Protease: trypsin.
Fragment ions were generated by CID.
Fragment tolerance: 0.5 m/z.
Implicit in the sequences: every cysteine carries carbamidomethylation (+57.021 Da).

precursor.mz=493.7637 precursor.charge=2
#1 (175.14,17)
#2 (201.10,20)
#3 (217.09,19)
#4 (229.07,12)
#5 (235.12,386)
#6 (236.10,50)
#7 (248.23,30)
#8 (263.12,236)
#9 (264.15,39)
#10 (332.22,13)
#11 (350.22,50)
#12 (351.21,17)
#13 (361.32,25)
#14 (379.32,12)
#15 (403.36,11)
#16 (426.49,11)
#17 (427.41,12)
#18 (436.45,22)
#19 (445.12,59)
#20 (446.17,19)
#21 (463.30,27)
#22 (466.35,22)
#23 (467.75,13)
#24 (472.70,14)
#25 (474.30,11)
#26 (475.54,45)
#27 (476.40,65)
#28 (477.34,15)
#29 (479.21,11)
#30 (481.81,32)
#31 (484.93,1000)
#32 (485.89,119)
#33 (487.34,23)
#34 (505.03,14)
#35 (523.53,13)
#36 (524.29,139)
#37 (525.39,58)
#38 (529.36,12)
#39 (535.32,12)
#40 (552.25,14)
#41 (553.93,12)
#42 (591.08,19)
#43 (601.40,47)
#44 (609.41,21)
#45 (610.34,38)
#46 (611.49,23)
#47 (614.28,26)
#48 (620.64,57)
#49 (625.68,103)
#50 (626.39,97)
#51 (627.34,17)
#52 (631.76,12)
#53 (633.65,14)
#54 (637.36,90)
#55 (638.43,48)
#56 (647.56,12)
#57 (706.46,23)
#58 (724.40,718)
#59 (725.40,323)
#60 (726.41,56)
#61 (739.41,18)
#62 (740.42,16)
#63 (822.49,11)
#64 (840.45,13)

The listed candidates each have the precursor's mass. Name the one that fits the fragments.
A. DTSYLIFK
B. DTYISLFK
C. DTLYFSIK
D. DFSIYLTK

Option: D; peptide: DFSIYLTK. Counting the matched b and y ions gives 3 for A, 3 for B, 3 for C and 12 for D.

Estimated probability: 99%
Peak annotations: 484.93 p-H2O^2 | 724.40 y6 | 235.12 a2 | 725.40 y6 M+1 | 263.12 b2 | 524.29 y4 | 626.39 b5 | 637.36 y5 | 445.12 b4-H2O | 525.39 y4 M+1 | 350.22 b3 | 638.43 y5 M+1 | 248.23 y2 | 463.30 b4 | 361.32 y3 | 706.46 y6-H2O | 436.45 y7^2 | 446.17 b4-H2O M+1 | 351.21 b3 M+1 | 627.34 b5 M+1